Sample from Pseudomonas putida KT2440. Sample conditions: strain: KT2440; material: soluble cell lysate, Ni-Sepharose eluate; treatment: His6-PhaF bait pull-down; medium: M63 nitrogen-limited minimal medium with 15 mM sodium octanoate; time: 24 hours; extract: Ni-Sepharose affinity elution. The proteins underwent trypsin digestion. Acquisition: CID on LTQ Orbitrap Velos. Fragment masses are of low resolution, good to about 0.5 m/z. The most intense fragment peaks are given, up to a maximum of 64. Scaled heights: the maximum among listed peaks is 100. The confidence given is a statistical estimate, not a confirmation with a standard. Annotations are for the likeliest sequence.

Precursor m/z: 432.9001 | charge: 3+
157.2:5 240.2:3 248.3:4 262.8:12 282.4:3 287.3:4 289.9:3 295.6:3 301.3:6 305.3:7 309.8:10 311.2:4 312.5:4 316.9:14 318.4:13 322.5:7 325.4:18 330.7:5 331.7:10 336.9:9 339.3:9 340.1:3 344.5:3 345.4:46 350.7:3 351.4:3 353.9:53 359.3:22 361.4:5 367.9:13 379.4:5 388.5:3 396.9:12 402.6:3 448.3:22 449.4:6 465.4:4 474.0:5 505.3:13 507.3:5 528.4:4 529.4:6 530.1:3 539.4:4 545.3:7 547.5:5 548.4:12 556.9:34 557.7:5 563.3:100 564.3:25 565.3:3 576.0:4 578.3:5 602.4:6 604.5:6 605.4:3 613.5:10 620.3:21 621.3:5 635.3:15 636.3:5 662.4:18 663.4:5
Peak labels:
318.4 b5++
331.7 y6++
367.9 b6++
448.3 y4
449.4 y4 13C
507.3 b4
556.9 y9++
563.3 y5
564.3 y5 13C
613.5 y10++
635.3 b5
636.3 b5 13C
662.4 y6
663.4 y6 13C
Peptide candidates:
- ALH(+57.02)QQVDSLTK: favoured
Measured neutral mass: 1295.678 Da